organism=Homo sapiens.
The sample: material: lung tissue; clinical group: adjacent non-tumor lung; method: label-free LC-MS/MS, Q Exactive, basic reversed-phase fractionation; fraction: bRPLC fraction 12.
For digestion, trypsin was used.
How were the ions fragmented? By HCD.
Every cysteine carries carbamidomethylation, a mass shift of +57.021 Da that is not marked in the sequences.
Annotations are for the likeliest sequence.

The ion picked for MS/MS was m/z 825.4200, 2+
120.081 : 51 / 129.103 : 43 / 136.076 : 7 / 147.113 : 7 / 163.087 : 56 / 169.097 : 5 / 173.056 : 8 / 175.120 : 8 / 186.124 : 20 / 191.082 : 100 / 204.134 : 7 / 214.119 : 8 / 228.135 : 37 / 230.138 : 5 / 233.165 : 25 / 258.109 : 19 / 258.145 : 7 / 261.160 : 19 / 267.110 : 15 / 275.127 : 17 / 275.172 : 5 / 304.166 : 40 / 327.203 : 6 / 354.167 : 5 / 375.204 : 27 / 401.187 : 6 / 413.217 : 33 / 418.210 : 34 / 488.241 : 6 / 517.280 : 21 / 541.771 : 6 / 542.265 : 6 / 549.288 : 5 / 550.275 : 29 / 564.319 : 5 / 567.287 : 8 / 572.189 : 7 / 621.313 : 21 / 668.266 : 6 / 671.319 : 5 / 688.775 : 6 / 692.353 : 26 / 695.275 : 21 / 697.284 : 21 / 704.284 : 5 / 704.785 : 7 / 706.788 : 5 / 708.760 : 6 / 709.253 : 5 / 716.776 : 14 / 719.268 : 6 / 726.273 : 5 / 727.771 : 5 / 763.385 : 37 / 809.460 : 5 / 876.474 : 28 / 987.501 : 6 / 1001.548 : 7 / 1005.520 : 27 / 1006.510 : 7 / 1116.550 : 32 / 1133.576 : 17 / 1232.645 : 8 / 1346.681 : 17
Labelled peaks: 147.113 is y1 +K; 413.217 is y3 +HE; 550.275 is y4 +H; 621.313 is y5 +A; 692.353 is y6 +A; 763.385 is y7 +A; 876.474 is y8 +L; 1005.520 is y9 +E; 1133.576 is y10 +Q; 567.287 is y10++; 1232.645 is y11 +V; 1346.681 is y12 +N; 191.082 is b1 +(+43.01)-F; 304.166 is b2 +L; 418.210 is b3 +N; 517.280 is b4 +V; 129.103 is y1-H2O; 258.145 is y2-H2O; 987.501 is y9-H2O; 1116.550 is y10-NH3; 401.187 is b3-NH3; 163.087 is a1; 186.124 is int NV-CO; 214.119 is int NV; 228.135 is int LN; 258.109 is int QE; 267.110 is int HE; 275.127 is int HH; 327.203 is int LNV; 120.081 is imm F
Match: (+43.01)-FLNVQELAAAHHEK
Reliability: firm
Next best: none found
Elemental formula: C73H112N22O22
Theoretical neutral mass: 1648.8322 Da
Precursor error: -4.1 ppm
Explained intensity: 72%
Protein: Spectrin alpha chain, erythrocytic 1 (SPTA1, P02549)
Residues: 1695-1708
Taxon: Homo sapiens
Neutral mass: 1648.825 Da
Residues whose order the peaks leave open: H12-E13